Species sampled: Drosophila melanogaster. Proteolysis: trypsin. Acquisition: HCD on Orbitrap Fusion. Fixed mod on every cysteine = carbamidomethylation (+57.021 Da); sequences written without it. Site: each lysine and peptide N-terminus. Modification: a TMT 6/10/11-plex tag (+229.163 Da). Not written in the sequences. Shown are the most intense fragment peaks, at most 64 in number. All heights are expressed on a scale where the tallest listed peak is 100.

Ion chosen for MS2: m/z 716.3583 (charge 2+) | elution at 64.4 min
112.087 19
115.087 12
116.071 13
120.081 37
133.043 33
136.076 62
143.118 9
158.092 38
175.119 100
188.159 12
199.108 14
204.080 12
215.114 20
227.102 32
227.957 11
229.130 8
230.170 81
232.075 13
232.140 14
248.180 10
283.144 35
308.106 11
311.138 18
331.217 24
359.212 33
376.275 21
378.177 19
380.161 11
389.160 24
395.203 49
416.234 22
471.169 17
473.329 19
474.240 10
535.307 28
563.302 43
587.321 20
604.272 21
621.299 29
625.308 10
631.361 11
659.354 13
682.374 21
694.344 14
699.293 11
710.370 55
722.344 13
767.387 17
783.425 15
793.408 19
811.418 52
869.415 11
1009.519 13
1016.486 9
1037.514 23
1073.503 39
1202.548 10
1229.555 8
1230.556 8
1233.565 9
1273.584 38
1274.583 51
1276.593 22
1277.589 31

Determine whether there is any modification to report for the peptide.
No, none.

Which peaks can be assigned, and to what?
{"175.119": "y1", "232.140": "y2", "395.203": "y3", "621.299": "y5", "722.344": "y6", "869.415": "y7", "1016.486": "y8", "1073.503": "y9", "359.212": "b1", "416.234": "b2", "563.302": "b3", "710.370": "b4", "811.418": "b5", "1037.514": "b7", "158.092": "y1-17", "215.114": "y2-17", "378.177": "y3-17", "604.272": "y5-17", "793.408": "b5-18", "331.217": "a1", "535.307": "a3", "682.374": "a4", "783.425": "a5", "1009.519": "a7", "199.108": "internal TP", "227.102": "internal PE", "112.087": "imm(R-17)", "120.081": "imm(F)", "136.076": "imm(Y)", "230.170": "cleaved tag"}

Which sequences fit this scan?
{"EGFFTPEYGR": "99%"}

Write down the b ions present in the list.
b1, b2, b3, b4, b5 and b7.

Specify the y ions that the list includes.
y1, y2, y3, y5, y6, y7, y8 and y9.